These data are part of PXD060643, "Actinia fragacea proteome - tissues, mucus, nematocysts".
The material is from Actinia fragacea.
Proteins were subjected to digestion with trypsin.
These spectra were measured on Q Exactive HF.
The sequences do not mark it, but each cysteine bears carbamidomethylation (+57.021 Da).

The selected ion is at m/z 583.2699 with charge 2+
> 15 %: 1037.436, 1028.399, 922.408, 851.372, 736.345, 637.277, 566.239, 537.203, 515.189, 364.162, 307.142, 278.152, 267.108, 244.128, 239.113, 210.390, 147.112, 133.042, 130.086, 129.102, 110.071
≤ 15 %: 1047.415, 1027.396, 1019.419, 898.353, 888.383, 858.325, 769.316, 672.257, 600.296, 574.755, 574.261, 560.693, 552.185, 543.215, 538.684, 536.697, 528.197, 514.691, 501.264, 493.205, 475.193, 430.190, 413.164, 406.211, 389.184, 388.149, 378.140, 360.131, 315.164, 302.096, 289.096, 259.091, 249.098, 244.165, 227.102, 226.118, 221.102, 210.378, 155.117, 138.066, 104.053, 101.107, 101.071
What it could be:
1. KDADVACQMK, 99%
Modified residues: only the fixed ones | Calculated monoisotopic mass: 1164.5267 Da | Mass error: -1.3 ppm | Intensity explained: 55% | Bonds covered: 9 of 9 | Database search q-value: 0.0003 | Observed mass: 1164.525 Da
Marked peaks: 147.112 y1 +K | 278.152 y2 +M | 406.211 y3 +Q | 566.239 y4 +C | 637.277 y5 +A | 736.345 y6 +V | 851.372 y7 +D | 922.408 y8 +A | 1037.436 y9 +D | 244.128 b2 +KD | 315.164 b3 +A | 430.190 b4 +D | 600.296 b6 +VA | 888.383 b8 +CQ | 1019.419 b9 +M | 129.102 y1-18 | 130.086 y1-17 | 389.184 y3-17 | 226.118 b2-18 | 227.102 b2-17 | 413.164 b4-17 | 101.107 a1 | 574.261 p-18(2+) | 574.755 p-17(2+) | 289.096 int(CQ) | 302.096 int(DAD) | 360.131 int(ACQ) | 101.071 immonium Q | 104.053 immonium M | 133.042 immonium C(cam)
Probably mixed in: HEEFEEGCK, 2+, precursor 582.73. Ions: 267.108 b2 | 307.142 y2 | 364.162 y3 | 493.205 y4 | 543.215 b4 | 672.257 b5 | 769.316 y6 | 858.325 b7 | 898.353 y7 | 1027.396 y8